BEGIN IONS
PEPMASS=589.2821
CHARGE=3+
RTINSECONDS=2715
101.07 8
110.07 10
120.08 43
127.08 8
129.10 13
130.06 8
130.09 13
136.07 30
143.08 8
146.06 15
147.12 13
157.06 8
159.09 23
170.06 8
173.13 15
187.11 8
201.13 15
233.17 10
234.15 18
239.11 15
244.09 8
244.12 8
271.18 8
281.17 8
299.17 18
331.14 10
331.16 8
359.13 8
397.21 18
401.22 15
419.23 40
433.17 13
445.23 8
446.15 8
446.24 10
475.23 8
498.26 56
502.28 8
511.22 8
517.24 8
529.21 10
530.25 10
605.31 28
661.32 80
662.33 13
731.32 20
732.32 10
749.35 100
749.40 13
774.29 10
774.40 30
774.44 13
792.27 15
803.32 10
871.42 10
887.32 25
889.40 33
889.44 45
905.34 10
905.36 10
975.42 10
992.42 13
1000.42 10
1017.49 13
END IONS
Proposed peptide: QGLFTSDQDLYTYSK
Certainty: 0.99
Runners-up: nothing close
Elemental formula: C79H116N18O28; Calculated monoisotopic mass: 1764.8206 Da; Precursor error: +2.2 ppm; Intensity explained: 57%; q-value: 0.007; Order taken from the database: Q1-L3, T5-D7, S14-K15
Peak identities:
749.35,b7
661.32,y5
498.26,y4
889.44,y7
120.08,imm F
419.23,int GLFT
136.07,imm Y
774.40,y6
731.32,b7-H2O
234.15,y2
299.17,b3
397.21,y3
130.09,y1-NH3
992.42,b9
1017.49,y8
446.24,b4
530.25,b5-NH3
732.32,b7-NH3
871.42,y7-H2O
975.42,b9-NH3
101.07,a1
244.09,int DQ
271.18,a3
331.16,y5²⁺
446.15,int SDQD

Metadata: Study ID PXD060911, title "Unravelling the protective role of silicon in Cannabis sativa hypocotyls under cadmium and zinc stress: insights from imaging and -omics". Sample species: Cannabis sativa. Conditions of this sample: material: hypocotyl; treatment: cadmium + silicon. Proteins were subjected to digestion with trypsin. Acquired on TripleTOF 6600 with CID.